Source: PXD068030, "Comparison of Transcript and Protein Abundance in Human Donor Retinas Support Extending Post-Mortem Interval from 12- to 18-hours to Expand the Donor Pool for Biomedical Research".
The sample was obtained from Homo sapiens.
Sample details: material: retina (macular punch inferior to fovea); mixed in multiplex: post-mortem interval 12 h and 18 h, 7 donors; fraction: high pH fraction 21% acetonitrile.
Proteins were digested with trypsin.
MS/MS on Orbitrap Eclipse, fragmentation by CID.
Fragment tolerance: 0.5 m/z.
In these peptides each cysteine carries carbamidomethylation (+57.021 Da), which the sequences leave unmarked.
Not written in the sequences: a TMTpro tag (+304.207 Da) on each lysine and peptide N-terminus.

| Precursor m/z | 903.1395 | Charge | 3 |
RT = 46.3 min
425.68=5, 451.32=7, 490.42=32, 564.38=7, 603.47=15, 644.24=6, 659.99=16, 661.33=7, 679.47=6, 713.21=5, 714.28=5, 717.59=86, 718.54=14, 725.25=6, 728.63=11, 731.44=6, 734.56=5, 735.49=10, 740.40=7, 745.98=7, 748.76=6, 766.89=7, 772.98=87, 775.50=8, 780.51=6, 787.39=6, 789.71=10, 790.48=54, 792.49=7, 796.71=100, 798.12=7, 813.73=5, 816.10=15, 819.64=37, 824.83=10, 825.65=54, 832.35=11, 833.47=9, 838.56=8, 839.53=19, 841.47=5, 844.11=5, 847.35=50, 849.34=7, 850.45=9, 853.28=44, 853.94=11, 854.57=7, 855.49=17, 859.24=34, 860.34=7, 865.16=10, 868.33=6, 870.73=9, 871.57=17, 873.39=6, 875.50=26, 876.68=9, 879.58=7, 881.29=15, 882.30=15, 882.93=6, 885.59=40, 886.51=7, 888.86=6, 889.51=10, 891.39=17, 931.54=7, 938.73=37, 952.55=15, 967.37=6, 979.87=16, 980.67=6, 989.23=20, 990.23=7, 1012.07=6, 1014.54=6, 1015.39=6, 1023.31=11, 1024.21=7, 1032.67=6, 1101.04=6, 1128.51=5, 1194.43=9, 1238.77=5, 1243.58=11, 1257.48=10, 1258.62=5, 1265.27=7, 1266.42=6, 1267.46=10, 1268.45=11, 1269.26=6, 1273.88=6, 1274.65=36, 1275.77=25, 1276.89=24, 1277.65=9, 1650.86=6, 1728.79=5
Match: KIEPELDGSAQVTSHDASTN, probability 0.99
PTMs: only the fixed ones | Molecular formula: C102[13C]14H189N27[15N]4O42 | Theoretical neutral mass: 2706.3957 Da | Precursor error: +0.3 ppm | Matched intensity: 42% | Backbone bonds with an ion: 16 of 19 | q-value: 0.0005 | Taxon: Homo sapiens | Neutral mass: 2706.397 Da | Cleavage: one end was not made by the enzyme | Stretches of unproven order: K1-I2, P4-E5, S18-T19
Fragment ions:
mz,ion
490.42,b_3^2
603.47,b_5^2
644.24,y_6
659.99,b_6^2
713.21,y_7-H2O
717.59,b_7^2
731.44,y_7
745.98,b_8^2
772.98,b_16^3
789.71,b_9^2
796.71,b_17^3
816.10,b_10-H2O^2 or y_16^2
824.83,b_10^2
832.35,y_8
850.45,b_2
859.24,b_19^3
865.16,y_17^2
931.54,y_9
938.73,b_12^2
979.87,b_3 or b_13-H2O^2
989.23,b_13^2
1032.67,b_14^2
1101.04,b_15^2
1194.43,b_17^2
1274.65,y_13
1275.77,y_13+i
1728.79,y_17